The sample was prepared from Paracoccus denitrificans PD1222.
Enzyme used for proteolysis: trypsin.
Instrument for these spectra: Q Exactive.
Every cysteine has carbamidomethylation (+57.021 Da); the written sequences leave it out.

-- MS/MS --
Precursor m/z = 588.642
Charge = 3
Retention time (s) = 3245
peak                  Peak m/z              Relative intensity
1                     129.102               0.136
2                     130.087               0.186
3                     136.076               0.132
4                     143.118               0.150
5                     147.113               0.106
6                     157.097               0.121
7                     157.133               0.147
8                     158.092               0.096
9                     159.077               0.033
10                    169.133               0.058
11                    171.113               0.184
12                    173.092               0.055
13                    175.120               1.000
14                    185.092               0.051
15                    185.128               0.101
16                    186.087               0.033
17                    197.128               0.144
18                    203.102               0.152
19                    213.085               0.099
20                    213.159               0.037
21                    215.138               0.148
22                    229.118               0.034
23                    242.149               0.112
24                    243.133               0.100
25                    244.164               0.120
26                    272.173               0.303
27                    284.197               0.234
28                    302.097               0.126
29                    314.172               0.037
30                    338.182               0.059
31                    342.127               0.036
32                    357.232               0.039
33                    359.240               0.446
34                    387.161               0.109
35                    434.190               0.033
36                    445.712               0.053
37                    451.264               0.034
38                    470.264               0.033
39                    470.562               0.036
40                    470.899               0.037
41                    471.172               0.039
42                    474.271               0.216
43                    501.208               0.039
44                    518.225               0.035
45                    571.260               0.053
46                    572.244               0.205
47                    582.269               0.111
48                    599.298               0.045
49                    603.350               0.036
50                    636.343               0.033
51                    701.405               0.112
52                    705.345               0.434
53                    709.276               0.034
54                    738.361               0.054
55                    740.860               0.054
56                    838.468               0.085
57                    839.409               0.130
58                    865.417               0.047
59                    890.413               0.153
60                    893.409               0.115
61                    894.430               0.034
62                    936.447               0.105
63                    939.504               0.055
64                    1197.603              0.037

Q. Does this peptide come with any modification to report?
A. None to report.

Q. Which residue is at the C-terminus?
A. Arginine, symbol R.

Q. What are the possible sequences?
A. LGLAPDEETHIHIYR, 0.99

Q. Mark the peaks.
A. imm Y = 136.076, a(2) = 143.118, y(1)-NH3 = 158.092, b(2) = 171.113, y(1) = 175.120, internal-GLA = 242.149, b(3) = 284.197, y(2) = 338.182, internal-PDE = 342.127, y(3) = 451.264, y(7) 2+ = 470.264, internal-PDEE = 471.172, y(9) 2+ = 599.298, y(5) = 701.405, y(11) 2+ = 705.345, internal-PDEETH = 709.276, y(12) 2+ = 740.860, y(6) = 838.468, y(7) = 939.504, y(9) = 1197.603

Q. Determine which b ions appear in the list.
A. b2 and b3.

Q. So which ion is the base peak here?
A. mz=175.120; ion=y(1); description=the last residue (R), charge 1+

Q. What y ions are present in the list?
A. y1, y2, y3, y5, y6, y7, y9, y11 and y12.

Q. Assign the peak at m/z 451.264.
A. The signal at m/z 451.264 is annotated y(3): the last 3 residues (IYR), charge 1+.